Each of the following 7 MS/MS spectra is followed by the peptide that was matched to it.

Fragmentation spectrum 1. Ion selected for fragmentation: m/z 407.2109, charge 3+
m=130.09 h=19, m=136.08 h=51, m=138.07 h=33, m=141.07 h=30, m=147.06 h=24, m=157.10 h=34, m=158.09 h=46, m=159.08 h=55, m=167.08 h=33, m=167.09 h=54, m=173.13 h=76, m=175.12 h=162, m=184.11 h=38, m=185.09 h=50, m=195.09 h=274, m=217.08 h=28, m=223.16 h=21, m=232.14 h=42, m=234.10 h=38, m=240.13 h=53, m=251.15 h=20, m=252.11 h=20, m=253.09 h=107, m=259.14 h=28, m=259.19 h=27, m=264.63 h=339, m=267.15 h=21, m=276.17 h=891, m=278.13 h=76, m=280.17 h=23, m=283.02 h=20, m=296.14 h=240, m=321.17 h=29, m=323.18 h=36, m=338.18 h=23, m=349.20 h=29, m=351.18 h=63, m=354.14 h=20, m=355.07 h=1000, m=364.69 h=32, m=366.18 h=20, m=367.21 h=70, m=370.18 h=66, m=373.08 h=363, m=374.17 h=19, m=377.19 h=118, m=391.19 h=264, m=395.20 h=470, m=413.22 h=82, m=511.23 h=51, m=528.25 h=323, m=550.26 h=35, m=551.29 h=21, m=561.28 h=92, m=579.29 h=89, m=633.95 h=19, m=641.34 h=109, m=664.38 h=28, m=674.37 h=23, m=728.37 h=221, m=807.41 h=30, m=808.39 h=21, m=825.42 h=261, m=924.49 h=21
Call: HGTVPSLHDTR [high, 99%]
Residues the ladder does not order: H1-G2
Annotated peaks:
m=130.09 h=19 <unassigned>, m=136.08 h=51 <unassigned>, m=138.07 h=33 <unassigned>, m=141.07 h=30 <internal GT-H2O>, m=147.06 h=24 <unassigned>, m=157.10 h=34 <internal PS-CO>, m=158.09 h=46 <y1-NH3>, m=159.08 h=55 <internal GT>, m=167.08 h=33 <internal PS-H2O>, m=167.09 h=54 <a2>, m=173.13 h=76 <unassigned>, m=175.12 h=162 <y1>, m=184.11 h=38 <unassigned>, m=185.09 h=50 <internal PS>, m=195.09 h=274 <b2>, m=217.08 h=28 <internal DT>, m=223.16 h=21 <internal LH-CO>, m=232.14 h=42 <unassigned>, m=234.10 h=38 <unassigned>, m=240.13 h=53 <unassigned>, m=251.15 h=20 <internal LH>, m=252.11 h=20 <unassigned>, m=253.09 h=107 <internal HD>, m=259.14 h=28 <y2-NH3>, m=259.19 h=27 <unassigned>, m=264.63 h=339 <y4++>, m=267.15 h=21 <unassigned>, m=276.17 h=891 <y2>, m=278.13 h=76 <b3-H2O>, m=280.17 h=23 <unassigned>, m=283.02 h=20 <unassigned>, m=296.14 h=240 <b3>, m=321.17 h=29 <y5++>, m=323.18 h=36 <unassigned>, m=338.18 h=23 <internal SLH>, m=349.20 h=29 <unassigned>, m=351.18 h=63 <unassigned>, m=354.14 h=20 <internal HDT>, m=355.07 h=1000 <unassigned>, m=364.69 h=32 <y6++>, m=366.18 h=20 <internal LHD>, m=367.21 h=70 <a4>, m=370.18 h=66 <unassigned>, m=373.08 h=363 <unassigned>, m=374.17 h=19 <y3-NH3>, m=377.19 h=118 <b4-H2O>, m=391.19 h=264 <y3>, m=395.20 h=470 <b4>, m=413.22 h=82 <y7++>, m=511.23 h=51 <y4-NH3>, m=528.25 h=323 <y4>, m=550.26 h=35 <internal PSLHD>, m=551.29 h=21 <a6>, m=561.28 h=92 <b6-H2O>, m=579.29 h=89 <b6>, m=633.95 h=19 <unassigned>, m=641.34 h=109 <y5>, m=664.38 h=28 <unassigned>, m=674.37 h=23 <b7-H2O>, m=728.37 h=221 <y6>, m=807.41 h=30 <y7-H2O>, m=808.39 h=21 <y7-NH3>, m=825.42 h=261 <y7>, m=924.49 h=21 <y8>

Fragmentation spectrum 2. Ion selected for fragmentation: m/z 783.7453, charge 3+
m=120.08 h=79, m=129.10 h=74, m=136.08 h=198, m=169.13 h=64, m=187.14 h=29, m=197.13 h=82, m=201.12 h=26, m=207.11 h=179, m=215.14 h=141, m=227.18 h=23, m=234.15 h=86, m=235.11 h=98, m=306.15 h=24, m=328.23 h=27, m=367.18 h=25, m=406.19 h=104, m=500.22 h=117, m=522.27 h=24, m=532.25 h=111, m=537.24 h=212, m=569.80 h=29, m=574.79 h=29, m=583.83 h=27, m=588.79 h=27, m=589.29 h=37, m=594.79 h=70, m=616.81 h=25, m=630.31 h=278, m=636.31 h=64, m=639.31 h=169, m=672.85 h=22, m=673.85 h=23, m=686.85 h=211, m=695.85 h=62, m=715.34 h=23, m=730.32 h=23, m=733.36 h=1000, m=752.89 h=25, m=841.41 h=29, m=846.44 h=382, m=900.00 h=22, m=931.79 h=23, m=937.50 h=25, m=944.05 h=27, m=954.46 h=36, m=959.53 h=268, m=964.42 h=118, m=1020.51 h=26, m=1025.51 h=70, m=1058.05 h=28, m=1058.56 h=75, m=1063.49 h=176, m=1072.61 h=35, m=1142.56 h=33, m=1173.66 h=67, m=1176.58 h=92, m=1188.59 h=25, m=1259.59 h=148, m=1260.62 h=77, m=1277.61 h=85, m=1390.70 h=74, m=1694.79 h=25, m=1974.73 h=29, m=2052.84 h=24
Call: AYAGSNREDVLTLLLPVMGDSK [high, 99%]
Residues the ladder does not order: A1-Y2, G4-D9, G19-D20, S21-K22
Annotated peaks:
m=120.08 h=79 <unassigned>, m=129.10 h=74 <y1-H2O>, m=136.08 h=198 <imm Y>, m=169.13 h=64 <internal PV-CO>, m=187.14 h=29 <internal LT-CO>, m=197.13 h=82 <internal PV>, m=201.12 h=26 <unassigned>, m=207.11 h=179 <a2>, m=215.14 h=141 <internal LT>, m=227.18 h=23 <internal LL>, m=234.15 h=86 <y2>, m=235.11 h=98 <b2>, m=306.15 h=24 <b3>, m=328.23 h=27 <internal LTL>, m=367.18 h=25 <y7++>, m=406.19 h=104 <y4>, m=500.22 h=117 <internal PVMGD>, m=522.27 h=24 <unassigned>, m=532.25 h=111 <b10++>, m=537.24 h=212 <y5>, m=569.80 h=29 <unassigned>, m=574.79 h=29 <unassigned>, m=583.83 h=27 <unassigned>, m=588.79 h=27 <b11++>, m=589.29 h=37 <b11++ M+1>, m=594.79 h=70 <unassigned>, m=616.81 h=25 <unassigned>, m=630.31 h=278 <b12-H2O++>, m=636.31 h=64 <y6>, m=639.31 h=169 <b12++>, m=672.85 h=22 <unassigned>, m=673.85 h=23 <unassigned>, m=686.85 h=211 <b13-H2O++>, m=695.85 h=62 <b13++>, m=715.34 h=23 <y7-H2O>, m=730.32 h=23 <unassigned>, m=733.36 h=1000 <y7>, m=752.89 h=25 <unassigned>, m=841.41 h=29 <unassigned>, m=846.44 h=382 <y8>, m=900.00 h=22 <unassigned>, m=931.79 h=23 <unassigned>, m=937.50 h=25 <unassigned>, m=944.05 h=27 <unassigned>, m=954.46 h=36 <unassigned>, m=959.53 h=268 <y9>, m=964.42 h=118 <b9>, m=1020.51 h=26 <unassigned>, m=1025.51 h=70 <unassigned>, m=1058.05 h=28 <y20++>, m=1058.56 h=75 <b20++>, m=1063.49 h=176 <b10>, m=1072.61 h=35 <y10>, m=1142.56 h=33 <unassigned>, m=1173.66 h=67 <y11>, m=1176.58 h=92 <b11>, m=1188.59 h=25 <unassigned>, m=1259.59 h=148 <b12-H2O>, m=1260.62 h=77 <unassigned>, m=1277.61 h=85 <b12>, m=1390.70 h=74 <b13>, m=1694.79 h=25 <unassigned>, m=1974.73 h=29 <unassigned>, m=2052.84 h=24 <unassigned>

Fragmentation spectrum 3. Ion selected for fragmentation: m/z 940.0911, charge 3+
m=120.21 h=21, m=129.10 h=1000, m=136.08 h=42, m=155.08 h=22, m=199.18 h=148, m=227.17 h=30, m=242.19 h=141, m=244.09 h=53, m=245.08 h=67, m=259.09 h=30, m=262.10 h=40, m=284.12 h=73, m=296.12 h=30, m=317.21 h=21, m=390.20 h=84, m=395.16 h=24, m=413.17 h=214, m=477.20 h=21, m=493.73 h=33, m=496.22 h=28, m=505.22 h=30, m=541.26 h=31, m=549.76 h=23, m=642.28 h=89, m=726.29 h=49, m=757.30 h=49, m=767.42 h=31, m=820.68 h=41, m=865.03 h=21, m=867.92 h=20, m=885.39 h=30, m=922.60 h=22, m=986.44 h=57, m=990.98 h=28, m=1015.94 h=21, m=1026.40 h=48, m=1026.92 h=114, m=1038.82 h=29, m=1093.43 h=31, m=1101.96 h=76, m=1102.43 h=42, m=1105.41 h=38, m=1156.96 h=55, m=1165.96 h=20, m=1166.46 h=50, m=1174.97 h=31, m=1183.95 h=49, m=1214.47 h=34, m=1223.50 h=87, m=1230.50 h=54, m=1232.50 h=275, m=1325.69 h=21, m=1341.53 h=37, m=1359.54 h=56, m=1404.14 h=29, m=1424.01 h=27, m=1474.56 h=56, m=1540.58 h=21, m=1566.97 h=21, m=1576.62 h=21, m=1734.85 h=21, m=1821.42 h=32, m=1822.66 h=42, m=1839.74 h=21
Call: LLKPGEEPSEYTDEEDTKDHN[+0.9840]KQD [high, 99%]
Residues the ladder does not order: G5-E7, P8-T12, E15-D16, Q23-D24
Annotated peaks:
m=120.21 h=21 <unassigned>, m=129.10 h=1000 <unassigned>, m=136.08 h=42 <imm Y>, m=155.08 h=22 <unassigned>, m=199.18 h=148 <a2>, m=227.17 h=30 <b2>, m=242.19 h=141 <unassigned>, m=244.09 h=53 <y2-H2O>, m=245.08 h=67 <y2-NH3>, m=259.09 h=30 <unassigned>, m=262.10 h=40 <y2>, m=284.12 h=73 <unassigned>, m=296.12 h=30 <unassigned>, m=317.21 h=21 <unassigned>, m=390.20 h=84 <y3>, m=395.16 h=24 <unassigned>, m=413.17 h=214 <unassigned>, m=477.20 h=21 <internal PSEY>, m=493.73 h=33 <y8++>, m=496.22 h=28 <unassigned>, m=505.22 h=30 <y4>, m=541.26 h=31 <unassigned>, m=549.76 h=23 <unassigned>, m=642.28 h=89 <y5>, m=726.29 h=49 <unassigned>, m=757.30 h=49 <y6>, m=767.42 h=31 <b7>, m=820.68 h=41 <unassigned>, m=865.03 h=21 <unassigned>, m=867.92 h=20 <unassigned>, m=885.39 h=30 <y7>, m=922.60 h=22 <unassigned>, m=986.44 h=57 <y8>, m=990.98 h=28 <unassigned>, m=1015.94 h=21 <unassigned>, m=1026.40 h=48 <y17++>, m=1026.92 h=114 <unassigned>, m=1038.82 h=29 <unassigned>, m=1093.43 h=31 <unassigned>, m=1101.96 h=76 <unassigned>, m=1102.43 h=42 <unassigned>, m=1105.41 h=38 <unassigned>, m=1156.96 h=55 <unassigned>, m=1165.96 h=20 <unassigned>, m=1166.46 h=50 <unassigned>, m=1174.97 h=31 <y20-H2O++>, m=1183.95 h=49 <y20++>, m=1214.47 h=34 <unassigned>, m=1223.50 h=87 <y21-H2O++>, m=1230.50 h=54 <y10>, m=1232.50 h=275 <y21++>, m=1325.69 h=21 <unassigned>, m=1341.53 h=37 <y11-H2O>, m=1359.54 h=56 <y11>, m=1404.14 h=29 <unassigned>, m=1424.01 h=27 <unassigned>, m=1474.56 h=56 <y12>, m=1540.58 h=21 <unassigned>, m=1566.97 h=21 <unassigned>, m=1576.62 h=21 <unassigned>, m=1734.85 h=21 <unassigned>, m=1821.42 h=32 <unassigned>, m=1822.66 h=42 <unassigned>, m=1839.74 h=21 <unassigned>

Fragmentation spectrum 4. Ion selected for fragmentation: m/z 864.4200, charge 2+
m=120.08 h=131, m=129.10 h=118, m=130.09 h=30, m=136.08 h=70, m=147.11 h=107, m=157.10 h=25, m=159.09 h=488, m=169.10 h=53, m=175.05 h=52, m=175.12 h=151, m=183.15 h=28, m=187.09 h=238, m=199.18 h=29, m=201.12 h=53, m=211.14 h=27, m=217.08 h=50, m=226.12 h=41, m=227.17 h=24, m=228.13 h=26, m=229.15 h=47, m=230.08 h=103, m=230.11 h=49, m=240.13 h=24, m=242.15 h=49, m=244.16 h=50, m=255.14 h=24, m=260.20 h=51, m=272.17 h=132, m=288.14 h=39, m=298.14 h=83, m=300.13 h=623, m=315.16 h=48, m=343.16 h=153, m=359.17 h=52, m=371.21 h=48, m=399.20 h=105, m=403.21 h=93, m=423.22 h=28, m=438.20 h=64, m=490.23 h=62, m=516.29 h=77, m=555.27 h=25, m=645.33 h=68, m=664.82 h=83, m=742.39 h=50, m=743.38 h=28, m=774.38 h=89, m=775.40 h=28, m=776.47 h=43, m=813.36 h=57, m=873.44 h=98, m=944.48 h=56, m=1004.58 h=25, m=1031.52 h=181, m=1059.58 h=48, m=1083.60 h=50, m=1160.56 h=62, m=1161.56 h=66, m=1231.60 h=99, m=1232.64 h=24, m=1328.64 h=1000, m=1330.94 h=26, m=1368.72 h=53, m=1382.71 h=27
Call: [+43.0058]-AWVPAESAVEELMPR [high, 99%]
Residues the ladder does not order: A1-V3
Annotated peaks:
m=120.08 h=131 <unassigned>, m=129.10 h=118 <unassigned>, m=130.09 h=30 <unassigned>, m=136.08 h=70 <unassigned>, m=147.11 h=107 <unassigned>, m=157.10 h=25 <unassigned>, m=159.09 h=488 <imm W>, m=169.10 h=53 <internal PA>, m=175.05 h=52 <unassigned>, m=175.12 h=151 <y1>, m=183.15 h=28 <unassigned>, m=187.09 h=238 <unassigned>, m=199.18 h=29 <unassigned>, m=201.12 h=53 <unassigned>, m=211.14 h=27 <unassigned>, m=217.08 h=50 <internal ES>, m=226.12 h=41 <unassigned>, m=227.17 h=24 <unassigned>, m=228.13 h=26 <unassigned>, m=229.15 h=47 <unassigned>, m=230.08 h=103 <unassigned>, m=230.11 h=49 <unassigned>, m=240.13 h=24 <unassigned>, m=242.15 h=49 <unassigned>, m=244.16 h=50 <unassigned>, m=255.14 h=24 <y2-NH3>, m=260.20 h=51 <unassigned>, m=272.17 h=132 <y2>, m=288.14 h=39 <unassigned>, m=298.14 h=83 <internal PAE>, m=300.13 h=623 <unassigned>, m=315.16 h=48 <unassigned>, m=343.16 h=153 <unassigned>, m=359.17 h=52 <unassigned>, m=371.21 h=48 <unassigned>, m=399.20 h=105 <unassigned>, m=403.21 h=93 <y3>, m=423.22 h=28 <unassigned>, m=438.20 h=64 <unassigned>, m=490.23 h=62 <unassigned>, m=516.29 h=77 <y4>, m=555.27 h=25 <internal PAESAV>, m=645.33 h=68 <y5>, m=664.82 h=83 <y12++>, m=742.39 h=50 <unassigned>, m=743.38 h=28 <unassigned>, m=774.38 h=89 <y6>, m=775.40 h=28 <unassigned>, m=776.47 h=43 <unassigned>, m=813.36 h=57 <unassigned>, m=873.44 h=98 <y7>, m=944.48 h=56 <y8>, m=1004.58 h=25 <unassigned>, m=1031.52 h=181 <y9>, m=1059.58 h=48 <unassigned>, m=1083.60 h=50 <unassigned>, m=1160.56 h=62 <y10>, m=1161.56 h=66 <y10 M+1>, m=1231.60 h=99 <y11>, m=1232.64 h=24 <unassigned>, m=1328.64 h=1000 <y12>, m=1330.94 h=26 <unassigned>, m=1368.72 h=53 <unassigned>, m=1382.71 h=27 <unassigned>

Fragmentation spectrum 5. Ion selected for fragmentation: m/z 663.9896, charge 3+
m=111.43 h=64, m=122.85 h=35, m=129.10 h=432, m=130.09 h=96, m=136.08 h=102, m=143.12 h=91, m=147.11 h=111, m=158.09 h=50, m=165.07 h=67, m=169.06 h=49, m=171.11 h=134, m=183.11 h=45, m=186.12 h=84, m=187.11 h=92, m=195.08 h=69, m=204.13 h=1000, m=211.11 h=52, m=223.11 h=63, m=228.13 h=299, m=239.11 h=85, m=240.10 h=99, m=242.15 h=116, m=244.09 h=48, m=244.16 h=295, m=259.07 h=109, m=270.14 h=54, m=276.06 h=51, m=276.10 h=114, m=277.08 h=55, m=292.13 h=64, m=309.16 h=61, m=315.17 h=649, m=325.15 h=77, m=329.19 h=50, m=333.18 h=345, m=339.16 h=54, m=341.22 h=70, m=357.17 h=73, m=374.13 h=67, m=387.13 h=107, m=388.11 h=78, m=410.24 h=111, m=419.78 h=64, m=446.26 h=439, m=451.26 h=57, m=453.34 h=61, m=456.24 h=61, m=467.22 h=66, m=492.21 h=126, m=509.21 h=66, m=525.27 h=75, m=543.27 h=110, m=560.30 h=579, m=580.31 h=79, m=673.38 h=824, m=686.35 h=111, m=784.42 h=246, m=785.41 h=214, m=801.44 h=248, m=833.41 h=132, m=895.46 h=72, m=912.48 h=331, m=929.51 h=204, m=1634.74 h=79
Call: IGIGNSDQEM[+15.9949]QQLNLEGK [high, 98%]
Residues the ladder does not order: I1-G2, I3-G4, N5-M10
Annotated peaks:
m=111.43 h=64 <unassigned>, m=122.85 h=35 <unassigned>, m=129.10 h=432 <y1-H2O>, m=130.09 h=96 <y1-NH3>, m=136.08 h=102 <unassigned>, m=143.12 h=91 <a2>, m=147.11 h=111 <y1>, m=158.09 h=50 <unassigned>, m=165.07 h=67 <unassigned>, m=169.06 h=49 <unassigned>, m=171.11 h=134 <b2>, m=183.11 h=45 <unassigned>, m=186.12 h=84 <y2-H2O>, m=187.11 h=92 <y2-NH3>, m=195.08 h=69 <unassigned>, m=204.13 h=1000 <y2>, m=211.11 h=52 <unassigned>, m=223.11 h=63 <unassigned>, m=228.13 h=299 <internal LN>, m=239.11 h=85 <unassigned>, m=240.10 h=99 <unassigned>, m=242.15 h=116 <internal QL>, m=244.09 h=48 <internal DQ>, m=244.16 h=295 <unassigned>, m=259.07 h=109 <internal EM[+15.9949]-H2O>, m=270.14 h=54 <unassigned>, m=276.06 h=51 <unassigned>, m=276.10 h=114 <internal M[+15.9949]Q>, m=277.08 h=55 <internal EM[+15.9949]>, m=292.13 h=64 <unassigned>, m=309.16 h=61 <unassigned>, m=315.17 h=649 <y3-H2O>, m=325.15 h=77 <unassigned>, m=329.19 h=50 <unassigned>, m=333.18 h=345 <y3>, m=339.16 h=54 <internal NLE-H2O>, m=341.22 h=70 <b4>, m=357.17 h=73 <internal NLE>, m=374.13 h=67 <internal GNSD>, m=387.13 h=107 <unassigned>, m=388.11 h=78 <unassigned>, m=410.24 h=111 <unassigned>, m=419.78 h=64 <unassigned>, m=446.26 h=439 <y4>, m=451.26 h=57 <unassigned>, m=453.34 h=61 <unassigned>, m=456.24 h=61 <unassigned>, m=467.22 h=66 <unassigned>, m=492.21 h=126 <unassigned>, m=509.21 h=66 <unassigned>, m=525.27 h=75 <b6-NH3>, m=543.27 h=110 <y5-NH3>, m=560.30 h=579 <y5>, m=580.31 h=79 <unassigned>, m=673.38 h=824 <y6>, m=686.35 h=111 <unassigned>, m=784.42 h=246 <y7-NH3>, m=785.41 h=214 <unassigned>, m=801.44 h=248 <y7>, m=833.41 h=132 <unassigned>, m=895.46 h=72 <unassigned>, m=912.48 h=331 <y8-NH3>, m=929.51 h=204 <y8>, m=1634.74 h=79 <unassigned>

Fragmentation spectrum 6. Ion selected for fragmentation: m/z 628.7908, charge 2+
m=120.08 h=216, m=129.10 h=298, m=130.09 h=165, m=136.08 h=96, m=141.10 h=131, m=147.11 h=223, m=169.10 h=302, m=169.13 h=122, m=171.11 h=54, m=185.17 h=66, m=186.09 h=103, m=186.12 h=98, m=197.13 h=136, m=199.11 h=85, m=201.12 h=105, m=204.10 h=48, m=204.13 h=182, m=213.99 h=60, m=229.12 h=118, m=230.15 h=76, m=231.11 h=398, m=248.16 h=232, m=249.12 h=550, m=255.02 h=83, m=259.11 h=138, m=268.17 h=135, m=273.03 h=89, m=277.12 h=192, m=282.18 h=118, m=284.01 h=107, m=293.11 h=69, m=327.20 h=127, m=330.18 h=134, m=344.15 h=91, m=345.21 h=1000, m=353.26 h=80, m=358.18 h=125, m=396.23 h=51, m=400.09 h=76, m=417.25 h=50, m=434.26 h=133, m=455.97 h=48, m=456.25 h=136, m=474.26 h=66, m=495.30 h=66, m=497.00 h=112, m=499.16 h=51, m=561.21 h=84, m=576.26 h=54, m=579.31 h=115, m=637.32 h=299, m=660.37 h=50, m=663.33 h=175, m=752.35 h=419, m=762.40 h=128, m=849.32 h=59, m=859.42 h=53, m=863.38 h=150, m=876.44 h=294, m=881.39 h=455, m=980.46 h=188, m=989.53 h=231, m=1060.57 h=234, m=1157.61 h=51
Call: EFVEDYEPTK [high, 99%]
Residues the ladder does not order: E1-F2
Annotated peaks:
m=120.08 h=216 <imm F>, m=129.10 h=298 <y1-H2O>, m=130.09 h=165 <y1-NH3>, m=136.08 h=96 <imm Y>, m=141.10 h=131 <unassigned>, m=147.11 h=223 <y1>, m=169.10 h=302 <unassigned>, m=169.13 h=122 <unassigned>, m=171.11 h=54 <internal PT-CO>, m=185.17 h=66 <unassigned>, m=186.09 h=103 <unassigned>, m=186.12 h=98 <unassigned>, m=197.13 h=136 <unassigned>, m=199.11 h=85 <internal PT>, m=201.12 h=105 <internal VE-CO>, m=204.10 h=48 <unassigned>, m=204.13 h=182 <unassigned>, m=213.99 h=60 <unassigned>, m=229.12 h=118 <internal VE>, m=230.15 h=76 <y2-H2O>, m=231.11 h=398 <unassigned>, m=248.16 h=232 <y2>, m=249.12 h=550 <a2>, m=255.02 h=83 <unassigned>, m=259.11 h=138 <b2-H2O>, m=268.17 h=135 <unassigned>, m=273.03 h=89 <unassigned>, m=277.12 h=192 <b2>, m=282.18 h=118 <unassigned>, m=284.01 h=107 <unassigned>, m=293.11 h=69 <internal YE>, m=327.20 h=127 <y3-H2O>, m=330.18 h=134 <unassigned>, m=344.15 h=91 <internal VED>, m=345.21 h=1000 <y3>, m=353.26 h=80 <unassigned>, m=358.18 h=125 <b3-H2O>, m=396.23 h=51 <unassigned>, m=400.09 h=76 <unassigned>, m=417.25 h=50 <unassigned>, m=434.26 h=133 <unassigned>, m=455.97 h=48 <unassigned>, m=456.25 h=136 <y4-H2O>, m=474.26 h=66 <y4>, m=495.30 h=66 <unassigned>, m=497.00 h=112 <unassigned>, m=499.16 h=51 <unassigned>, m=561.21 h=84 <unassigned>, m=576.26 h=54 <unassigned>, m=579.31 h=115 <unassigned>, m=637.32 h=299 <y5>, m=660.37 h=50 <unassigned>, m=663.33 h=175 <unassigned>, m=752.35 h=419 <y6>, m=762.40 h=128 <unassigned>, m=849.32 h=59 <unassigned>, m=859.42 h=53 <unassigned>, m=863.38 h=150 <y7-H2O>, m=876.44 h=294 <unassigned>, m=881.39 h=455 <y7>, m=980.46 h=188 <y8>, m=989.53 h=231 <unassigned>, m=1060.57 h=234 <unassigned>, m=1157.61 h=51 <unassigned>

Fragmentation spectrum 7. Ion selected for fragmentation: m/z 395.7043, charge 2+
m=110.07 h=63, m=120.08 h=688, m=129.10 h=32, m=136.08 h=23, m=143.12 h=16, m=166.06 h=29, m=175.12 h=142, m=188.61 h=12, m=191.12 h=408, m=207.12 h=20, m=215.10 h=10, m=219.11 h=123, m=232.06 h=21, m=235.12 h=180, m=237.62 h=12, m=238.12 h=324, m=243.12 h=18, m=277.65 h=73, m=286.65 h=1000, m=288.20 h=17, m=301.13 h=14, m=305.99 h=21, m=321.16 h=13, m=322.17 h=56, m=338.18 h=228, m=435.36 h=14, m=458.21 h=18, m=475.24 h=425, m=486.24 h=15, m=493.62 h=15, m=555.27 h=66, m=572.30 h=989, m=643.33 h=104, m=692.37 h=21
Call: FAPHYR [high, 99%]
Residues the ladder does not order: none
Annotated peaks:
m=110.07 h=63 <imm H>, m=120.08 h=688 <imm F>, m=129.10 h=32 <unassigned>, m=136.08 h=23 <imm Y>, m=143.12 h=16 <unassigned>, m=166.06 h=29 <unassigned>, m=175.12 h=142 <y1>, m=188.61 h=12 <unassigned>, m=191.12 h=408 <a2>, m=207.12 h=20 <internal PH-CO>, m=215.10 h=10 <unassigned>, m=219.11 h=123 <b2>, m=232.06 h=21 <unassigned>, m=235.12 h=180 <internal PH>, m=237.62 h=12 <unassigned>, m=238.12 h=324 <unassigned>, m=243.12 h=18 <unassigned>, m=277.65 h=73 <unassigned>, m=286.65 h=1000 <y4++>, m=288.20 h=17 <unassigned>, m=301.13 h=14 <internal HY>, m=305.99 h=21 <unassigned>, m=321.16 h=13 <y2-NH3>, m=322.17 h=56 <y5++>, m=338.18 h=228 <y2>, m=435.36 h=14 <unassigned>, m=458.21 h=18 <y3-NH3>, m=475.24 h=425 <y3>, m=486.24 h=15 <unassigned>, m=493.62 h=15 <unassigned>, m=555.27 h=66 <y4-NH3>, m=572.30 h=989 <y4>, m=643.33 h=104 <y5>, m=692.37 h=21 <unassigned>

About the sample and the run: Origin (species): Homo sapiens. The experiment used HCD for fragmentation.